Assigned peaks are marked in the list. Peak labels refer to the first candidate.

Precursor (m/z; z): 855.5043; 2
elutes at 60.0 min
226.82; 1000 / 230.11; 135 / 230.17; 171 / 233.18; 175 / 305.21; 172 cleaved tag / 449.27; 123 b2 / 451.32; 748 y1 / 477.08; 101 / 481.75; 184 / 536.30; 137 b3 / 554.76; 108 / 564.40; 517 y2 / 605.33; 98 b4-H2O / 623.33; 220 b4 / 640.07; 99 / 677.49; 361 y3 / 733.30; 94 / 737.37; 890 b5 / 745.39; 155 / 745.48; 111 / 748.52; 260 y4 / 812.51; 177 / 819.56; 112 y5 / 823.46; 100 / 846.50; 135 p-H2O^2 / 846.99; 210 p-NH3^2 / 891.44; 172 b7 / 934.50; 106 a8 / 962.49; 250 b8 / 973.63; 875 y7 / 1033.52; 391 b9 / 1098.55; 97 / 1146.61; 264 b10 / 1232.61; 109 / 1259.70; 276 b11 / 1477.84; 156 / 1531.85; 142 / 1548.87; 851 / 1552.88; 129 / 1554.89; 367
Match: [+304.2071]-GSSSNPGAALLK[+304.2071]
P(correct): 99%
Formula: C62[13C]14H130N16[15N]4O23
Monoisotopic mass: 1708.9969 Da
Mass error: -1.7 ppm
Cleavages seen: 9 of 11
Protein match: Uncharacterized protein (Bd0082, Q6MRJ7)
Position in protein: 484-495
Taxon: Bdellovibrio bacteriovorus
Precursor neutral mass: 1708.994 Da
Order not shown by the fragments: G1-S2, P6-G7

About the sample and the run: Sample origin: Bdellovibrio bacteriovorus HD100. Recorded for this sample: strain: HD100 and K-12 MG1655; material: cell pellet; genotype: wild type; medium: Ca/HEPES buffer. The digesting enzyme was trypsin. Tandem mass spectra were obtained on Orbitrap Fusion Lumos.